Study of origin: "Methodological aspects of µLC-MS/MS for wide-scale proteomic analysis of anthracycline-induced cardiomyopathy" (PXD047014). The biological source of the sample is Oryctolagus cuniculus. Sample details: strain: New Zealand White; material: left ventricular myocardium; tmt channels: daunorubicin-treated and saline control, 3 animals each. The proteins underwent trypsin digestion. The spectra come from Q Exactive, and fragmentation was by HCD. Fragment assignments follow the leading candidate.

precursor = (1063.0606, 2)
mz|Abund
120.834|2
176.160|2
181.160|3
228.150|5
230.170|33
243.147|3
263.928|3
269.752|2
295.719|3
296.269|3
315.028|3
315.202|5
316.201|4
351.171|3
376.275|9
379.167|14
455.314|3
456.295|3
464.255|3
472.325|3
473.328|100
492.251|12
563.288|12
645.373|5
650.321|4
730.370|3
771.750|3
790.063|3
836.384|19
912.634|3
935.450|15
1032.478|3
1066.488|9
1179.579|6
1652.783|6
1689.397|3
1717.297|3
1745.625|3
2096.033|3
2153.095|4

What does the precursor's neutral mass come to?
The m/z less the proton mass (1.00728), all multiplied by 2, is 2124.107 Da.

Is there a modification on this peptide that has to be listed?
Yes, the peptide carries a TMT 6/10/11-plex tag on the N-terminus, methylthio (MMTS) blocking on C1 and a TMT 6/10/11-plex tag on K16.

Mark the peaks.
intact tag 230.170
a1 351.171
y1 376.275
b1 379.167
y2-H2O 455.314
a2 464.255
y2 473.328
b2 492.251
b3 563.288
y4 645.373
b4 650.321
b6 836.384
b7 935.450
b8 1066.488
b9 1179.579
b14 1652.783

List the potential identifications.
[+229.1629]-C[+45.9877]LASGEVMISTLGDPK[+229.1629] - firm

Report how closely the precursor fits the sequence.
The m/z should be 1063.0590 in theory, so the error is +1.5 ppm.